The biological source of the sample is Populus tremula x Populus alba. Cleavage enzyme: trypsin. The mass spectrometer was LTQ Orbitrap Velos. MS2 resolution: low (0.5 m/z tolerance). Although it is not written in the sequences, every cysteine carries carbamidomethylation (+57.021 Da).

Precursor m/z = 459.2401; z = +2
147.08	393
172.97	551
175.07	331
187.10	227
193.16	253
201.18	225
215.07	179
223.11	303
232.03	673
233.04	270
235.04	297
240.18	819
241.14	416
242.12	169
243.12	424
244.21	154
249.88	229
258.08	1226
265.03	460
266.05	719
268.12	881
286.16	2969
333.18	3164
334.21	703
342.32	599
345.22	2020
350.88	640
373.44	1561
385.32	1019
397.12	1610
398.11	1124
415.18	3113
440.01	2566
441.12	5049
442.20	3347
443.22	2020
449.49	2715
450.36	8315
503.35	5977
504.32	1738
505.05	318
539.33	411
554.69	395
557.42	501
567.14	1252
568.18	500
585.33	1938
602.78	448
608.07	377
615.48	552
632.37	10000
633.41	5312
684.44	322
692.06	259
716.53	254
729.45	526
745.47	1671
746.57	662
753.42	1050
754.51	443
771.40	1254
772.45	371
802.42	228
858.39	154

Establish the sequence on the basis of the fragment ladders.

The precursor, m/z 459.2401 with charge state 2+, has neutral mass 916.466 Da.

y ladder, read from the C-terminal end, beginning with water plus a proton (19.018):
y1 147.08: +128.06 = K/Q
y2 333.18: +186.10 = W
y4 503.35: +170.17 = tentatively A + V, or G + L/I, order unknown
y5 632.37: +129.02 = E
y6 745.47: +113.10 = L/I
y7 802.42: +56.95 = G
What is left from the last y ion to MH+: 115.05 = D

b fragments, read from the N-terminus, starting with one proton (1.007):
b2 172.97: +171.96 = tentatively A + T, or D + G, order unknown
b3 286.16: +113.19 = L/I
b4 415.18: +129.02 = E
b6 585.33: +170.15 = tentatively A + V, or G + L/I, order unknown
b7 771.40: +186.07 = W
Beyond the last b ion, up to the whole peptide (MH+, less water): 128.06 = K/Q

These singly charged ions give only part of the sequence: DGLE[170.15 Da]W(K/Q). Read L as L or I.

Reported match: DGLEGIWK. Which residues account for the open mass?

The gap of 170.15 is GI, calculated 170.106.
The whole peptide comes to 916.465 Da, against 916.466 measured.

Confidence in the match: 99%
Fragment annotation:
| m/z | ion |
|---|---|
| 147.08 | y1 +K |
| 333.18 | y2 +W |
| 503.35 | y4 +GI |
| 632.37 | y5 +E |
| 745.47 | y6 +L |
| 373.44 | y6²⁺ |
| 802.42 | y7 +G |
| 172.97 | b2 +DG |
| 286.16 | b3 +L |
| 415.18 | b4 +E |
| 585.33 | b6 +GI |
| 771.40 | b7 +W |
| 268.12 | b3-H2O |
| 397.12 | b4-H2O |
| 753.42 | b7-H2O |
| 258.08 | a3 |
| 450.36 | parent-H2O²⁺ |
| 504.32 | y4+i |
| 633.41 | y5+i |
| 746.57 | y6+i |
| 754.51 | b7-H2O+i |
| 772.45 | b7+i |